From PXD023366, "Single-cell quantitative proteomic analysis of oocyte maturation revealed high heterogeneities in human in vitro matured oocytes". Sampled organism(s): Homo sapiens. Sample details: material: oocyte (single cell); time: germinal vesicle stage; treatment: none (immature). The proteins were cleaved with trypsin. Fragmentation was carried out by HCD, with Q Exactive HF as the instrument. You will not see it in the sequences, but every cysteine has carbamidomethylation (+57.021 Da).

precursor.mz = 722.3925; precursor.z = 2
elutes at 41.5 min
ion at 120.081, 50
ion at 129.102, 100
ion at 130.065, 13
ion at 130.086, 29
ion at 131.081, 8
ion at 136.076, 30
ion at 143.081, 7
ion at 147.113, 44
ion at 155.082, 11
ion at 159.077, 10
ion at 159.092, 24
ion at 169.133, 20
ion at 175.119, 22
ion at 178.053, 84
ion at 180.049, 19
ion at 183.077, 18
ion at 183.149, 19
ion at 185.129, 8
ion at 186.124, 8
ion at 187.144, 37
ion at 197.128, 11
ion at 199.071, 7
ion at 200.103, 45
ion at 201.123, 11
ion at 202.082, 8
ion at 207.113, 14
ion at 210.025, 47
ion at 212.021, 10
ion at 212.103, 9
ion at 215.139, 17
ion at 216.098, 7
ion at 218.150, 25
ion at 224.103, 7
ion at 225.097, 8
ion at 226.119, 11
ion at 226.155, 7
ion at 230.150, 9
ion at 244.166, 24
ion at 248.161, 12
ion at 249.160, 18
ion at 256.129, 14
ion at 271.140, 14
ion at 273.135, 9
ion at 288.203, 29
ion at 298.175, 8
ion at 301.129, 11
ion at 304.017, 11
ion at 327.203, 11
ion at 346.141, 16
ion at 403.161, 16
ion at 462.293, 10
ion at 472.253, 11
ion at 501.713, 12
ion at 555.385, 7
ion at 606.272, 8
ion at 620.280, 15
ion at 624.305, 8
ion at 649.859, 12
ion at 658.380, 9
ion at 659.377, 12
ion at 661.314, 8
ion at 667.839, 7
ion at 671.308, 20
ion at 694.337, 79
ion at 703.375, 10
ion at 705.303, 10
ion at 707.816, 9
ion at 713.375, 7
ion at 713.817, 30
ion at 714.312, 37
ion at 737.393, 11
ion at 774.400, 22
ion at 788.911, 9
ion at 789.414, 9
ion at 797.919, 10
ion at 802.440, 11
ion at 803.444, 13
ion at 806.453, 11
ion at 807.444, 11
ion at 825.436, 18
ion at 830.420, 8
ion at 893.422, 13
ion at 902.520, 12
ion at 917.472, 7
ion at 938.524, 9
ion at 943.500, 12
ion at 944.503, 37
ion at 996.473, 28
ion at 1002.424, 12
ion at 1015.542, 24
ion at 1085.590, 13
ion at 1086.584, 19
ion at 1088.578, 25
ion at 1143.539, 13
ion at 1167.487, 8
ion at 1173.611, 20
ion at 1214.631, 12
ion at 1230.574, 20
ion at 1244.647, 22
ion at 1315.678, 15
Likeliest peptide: KTEFITFDLTTK
Probability correct: 90%
Formula: C67H106N14O21; Precursor mass error: +3.3 ppm; Backbone bonds with an ion: 8 of 11; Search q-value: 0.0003; Neutral mass: 1442.770 Da
Identified fragments:
m/z 120.081: immonium F
m/z 129.102: y1-H2O
m/z 130.086: y1-NH3
m/z 147.113: y1
m/z 230.150: b2
m/z 248.161: y2
m/z 462.293: y4
m/z 825.436: y7
m/z 938.524: y8
m/z 1085.590: y9
m/z 1214.631: y10
m/z 1315.678: y11